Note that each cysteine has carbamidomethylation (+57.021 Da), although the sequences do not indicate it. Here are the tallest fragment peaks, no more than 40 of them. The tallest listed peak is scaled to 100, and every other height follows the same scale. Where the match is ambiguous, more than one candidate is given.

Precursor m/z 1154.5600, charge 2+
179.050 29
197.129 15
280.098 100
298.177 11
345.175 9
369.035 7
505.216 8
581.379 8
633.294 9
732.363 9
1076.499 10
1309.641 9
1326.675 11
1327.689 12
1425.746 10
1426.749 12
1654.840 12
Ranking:
1) LTTPTYGDLNHLVSAAMSGVTC 0.60
Neutral mass: 2307.105 Da
Ion assignments: 179.050 (y1) | 197.129 (b2-H2O) | 280.098 (y2) | 298.177 (b3-H2O) | 505.216 (y5-H2O) | 1309.641 (b12-NH3) | 1326.675 (b12) | 1327.689 (b12 13C) | 1425.746 (b13) | 1426.749 (b13 13C) | 1654.840 (b16)

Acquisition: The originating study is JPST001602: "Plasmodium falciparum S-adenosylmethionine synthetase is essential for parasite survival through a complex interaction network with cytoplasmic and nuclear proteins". The sample: organism: Plasmodium falciparum; strain: NF54; extract: streptavidin pull-down of biotinylated proteins; method: nanoLC-MS/MS Orbitrap Exploris 480 DDA positive mode. Protein cleavage by trypsin. Precursor fragmentation: HCD.